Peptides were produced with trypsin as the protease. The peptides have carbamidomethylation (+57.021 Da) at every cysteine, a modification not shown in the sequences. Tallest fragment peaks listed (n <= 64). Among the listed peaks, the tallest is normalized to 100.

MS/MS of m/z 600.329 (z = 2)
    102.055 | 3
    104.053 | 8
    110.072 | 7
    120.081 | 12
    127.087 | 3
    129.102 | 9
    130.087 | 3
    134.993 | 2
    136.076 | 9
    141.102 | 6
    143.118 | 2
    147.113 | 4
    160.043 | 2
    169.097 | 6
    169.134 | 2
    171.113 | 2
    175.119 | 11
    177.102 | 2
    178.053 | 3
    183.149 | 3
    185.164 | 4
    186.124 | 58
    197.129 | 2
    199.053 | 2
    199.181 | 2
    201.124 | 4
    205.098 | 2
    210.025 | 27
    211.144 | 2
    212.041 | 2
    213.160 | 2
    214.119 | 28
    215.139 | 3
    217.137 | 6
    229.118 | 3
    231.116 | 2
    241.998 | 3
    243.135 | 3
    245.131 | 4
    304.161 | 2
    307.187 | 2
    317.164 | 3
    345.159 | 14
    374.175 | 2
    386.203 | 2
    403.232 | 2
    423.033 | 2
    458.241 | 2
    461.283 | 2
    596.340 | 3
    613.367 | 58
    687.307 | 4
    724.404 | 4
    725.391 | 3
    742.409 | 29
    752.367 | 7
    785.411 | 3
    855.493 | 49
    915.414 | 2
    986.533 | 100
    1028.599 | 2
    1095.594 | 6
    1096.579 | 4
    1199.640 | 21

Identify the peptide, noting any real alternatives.
* NVMLEPIVER - 99%

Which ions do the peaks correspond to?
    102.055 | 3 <imm. E>
    104.053 | 8 <imm. M>
    110.072 | 7 <unassigned>
    120.081 | 12 <unassigned>
    127.087 | 3 <unassigned>
    129.102 | 9 <unassigned>
    130.087 | 3 <unassigned>
    134.993 | 2 <unassigned>
    136.076 | 9 <unassigned>
    141.102 | 6 <unassigned>
    143.118 | 2 <unassigned>
    147.113 | 4 <unassigned>
    160.043 | 2 <unassigned>
    169.097 | 6 <unassigned>
    169.134 | 2 <unassigned>
    171.113 | 2 <unassigned>
    175.119 | 11 <y1>
    177.102 | 2 <unassigned>
    178.053 | 3 <unassigned>
    183.149 | 3 <internal PI-CO>
    185.164 | 4 <internal IV-CO>
    186.124 | 58 <a2>
    197.129 | 2 <unassigned>
    199.053 | 2 <unassigned>
    199.181 | 2 <unassigned>
    201.124 | 4 <internal VE-CO>
    205.098 | 2 <unassigned>
    210.025 | 27 <unassigned>
    211.144 | 2 <internal PI>
    212.041 | 2 <unassigned>
    213.160 | 2 <internal IV>
    214.119 | 28 <b2>
    215.139 | 3 <internal LE-CO>
    217.137 | 6 <internal ML-CO>
    229.118 | 3 <internal VE>
    231.116 | 2 <internal VM>
    241.998 | 3 <unassigned>
    243.135 | 3 <internal LE>
    245.131 | 4 <internal ML>
    304.161 | 2 <y2>
    307.187 | 2 <y5++>
    317.164 | 3 <a3>
    345.159 | 14 <b3>
    374.175 | 2 <internal MLE>
    386.203 | 2 <y3-NH3>
    403.232 | 2 <y3>
    423.033 | 2 <unassigned>
    458.241 | 2 <b4>
    461.283 | 2 <unassigned>
    596.340 | 3 <y5-NH3>
    613.367 | 58 <y5>
    687.307 | 4 <unassigned>
    724.404 | 4 <y6-H2O>
    725.391 | 3 <unassigned>
    742.409 | 29 <y6>
    752.367 | 7 <unassigned>
    785.411 | 3 <unassigned>
    855.493 | 49 <y7>
    915.414 | 2 <unassigned>
    986.533 | 100 <y8>
    1028.599 | 2 <unassigned>
    1095.594 | 6 <unassigned>
    1096.579 | 4 <unassigned>
    1199.640 | 21 <precursor>